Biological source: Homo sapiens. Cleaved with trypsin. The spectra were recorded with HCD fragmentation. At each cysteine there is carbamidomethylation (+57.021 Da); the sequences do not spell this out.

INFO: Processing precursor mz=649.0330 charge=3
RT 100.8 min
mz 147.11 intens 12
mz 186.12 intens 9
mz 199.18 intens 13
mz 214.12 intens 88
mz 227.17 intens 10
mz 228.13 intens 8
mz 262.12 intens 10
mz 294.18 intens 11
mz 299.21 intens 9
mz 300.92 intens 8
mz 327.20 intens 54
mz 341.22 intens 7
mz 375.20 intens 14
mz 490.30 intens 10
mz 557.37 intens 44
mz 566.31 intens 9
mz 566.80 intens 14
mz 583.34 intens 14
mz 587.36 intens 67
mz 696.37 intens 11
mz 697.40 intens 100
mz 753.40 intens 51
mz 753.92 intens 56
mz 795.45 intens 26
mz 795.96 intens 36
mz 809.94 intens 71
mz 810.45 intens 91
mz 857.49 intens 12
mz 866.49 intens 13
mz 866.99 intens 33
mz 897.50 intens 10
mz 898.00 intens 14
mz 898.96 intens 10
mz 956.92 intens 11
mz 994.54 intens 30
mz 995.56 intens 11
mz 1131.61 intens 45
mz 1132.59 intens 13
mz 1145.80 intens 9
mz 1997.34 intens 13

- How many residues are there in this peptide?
  16 residues long.

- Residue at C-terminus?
  K (lysine).

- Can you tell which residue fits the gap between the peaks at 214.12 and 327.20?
  A gap of 113.08 fits leucine or isoleucine (L/I), residue mass 113.08.

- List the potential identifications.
  [Carbamyl]-GLLINFIHHNWPSLLK
Certainty: almost certain, 99%

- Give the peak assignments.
  147.11 y1
186.12 a2
199.18 internal-LL-28
214.12 b2
227.17 internal-LL
228.13 internal-IN
262.12 internal-NF
299.21 a3
327.20 b3
341.22 internal-LIN
375.20 internal-INF
557.37 y5
566.31 y9^2
696.37 y11^2
753.40 y12^2
809.94 y13^2
810.45 y13^2 isotope
857.49 y7
866.49 y14^2
994.54 y8
1131.61 y9

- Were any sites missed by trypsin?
  Missed cleavages: none.